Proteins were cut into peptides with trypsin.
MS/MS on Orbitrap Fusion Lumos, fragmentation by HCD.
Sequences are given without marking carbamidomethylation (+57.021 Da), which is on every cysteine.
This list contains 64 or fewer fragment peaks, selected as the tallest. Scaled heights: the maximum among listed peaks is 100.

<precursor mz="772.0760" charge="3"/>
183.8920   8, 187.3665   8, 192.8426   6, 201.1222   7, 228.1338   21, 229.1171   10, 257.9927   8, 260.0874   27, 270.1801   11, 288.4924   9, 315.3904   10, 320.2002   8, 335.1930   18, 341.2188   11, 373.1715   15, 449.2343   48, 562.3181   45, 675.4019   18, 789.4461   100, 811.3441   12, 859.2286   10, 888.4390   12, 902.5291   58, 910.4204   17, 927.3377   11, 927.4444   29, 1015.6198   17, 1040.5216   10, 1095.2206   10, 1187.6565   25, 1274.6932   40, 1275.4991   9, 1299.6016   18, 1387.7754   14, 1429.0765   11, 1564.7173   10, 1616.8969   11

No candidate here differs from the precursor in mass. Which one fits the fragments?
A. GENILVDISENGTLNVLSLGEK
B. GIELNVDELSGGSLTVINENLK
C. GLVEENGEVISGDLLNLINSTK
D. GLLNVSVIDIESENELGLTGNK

C.

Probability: 99%
Matched peaks:
y(3)+ +STK 335.19
y(4)+ +N 449.23
y(5)+ +I 562.32
y(6)+ +L 675.40
y(7)+ +N 789.45
y(8)+ +L 902.53
y(9)+ +L 1015.62
y(11)+ +GD 1187.66
y(12)+ +S 1274.69
y(13)+ +I 1387.78
b(3)+ +GLV 270.18
b(9)+ 927.44
b(10)+ +I 1040.52
b(13)+ +SGD 1299.60
b(8)-NH3+ 811.34
b(9)-NH3+ 910.42
internal IS 201.12
internal LN 228.13
internal VE 229.12
internal SGD 260.09
internal LLN 341.22
internal ISGD 373.17